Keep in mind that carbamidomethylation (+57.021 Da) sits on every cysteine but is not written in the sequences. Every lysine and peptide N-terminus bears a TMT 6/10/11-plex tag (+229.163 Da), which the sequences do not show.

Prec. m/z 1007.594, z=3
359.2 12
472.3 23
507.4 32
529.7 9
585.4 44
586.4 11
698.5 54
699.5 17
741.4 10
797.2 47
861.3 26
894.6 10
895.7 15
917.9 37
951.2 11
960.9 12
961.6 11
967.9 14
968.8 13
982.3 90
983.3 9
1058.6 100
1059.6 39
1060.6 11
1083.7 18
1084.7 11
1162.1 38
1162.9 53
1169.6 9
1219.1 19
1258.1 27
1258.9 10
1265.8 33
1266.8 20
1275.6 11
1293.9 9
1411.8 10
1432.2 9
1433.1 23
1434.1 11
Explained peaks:
507.4	y(2)
961.6	y(6)
1058.6	y(7)
951.2	y(12) 2+
1162.1	y(16) 2+
1219.1	y(17) 2+
1275.6	y(18) 2+
359.2	b(1)
472.3	b(2)
585.4	b(3)
698.5	b(4)
894.6	b(6)
797.2	b(10) 2+
861.3	b(11) 2+
917.9	b(12) 2+
982.3	b(13) 2+
1258.1	b(18) 2+
1169.6	y(8)-H2O
1411.8	y(10)-NH3
586.4	b(3) M+1
699.5	b(4) M+1
1059.6	y(7) M+1
Potential peptides:
* ELLLPVLIKDQLEPPEIDMK [90%]
Modified residues: only the fixed ones
Chemical formula: C131[13C]12H241N26[15N]3O38S
Intensity explained: 70%
Cleavages seen: 12 of 19
Protein's organism: Mus musculus
Precursor neutral mass: 3019.760 Da

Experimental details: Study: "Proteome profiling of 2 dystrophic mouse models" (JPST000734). Species: Mus musculus. Sample conditions: strain: C57BL/6 background; material: tibialis anterior muscle; health: mixed: healthy and Duchenne muscular dystrophy models; time: 16 weeks of age; multiplexed genotypes: wild type, mdx, mdx52 (3 mice each). The digestion used trypsin. The mass spectrometer used was Q Exactive, with CID as the fragmentation method. The fragment scans are low resolution (about ±0.5 m/z).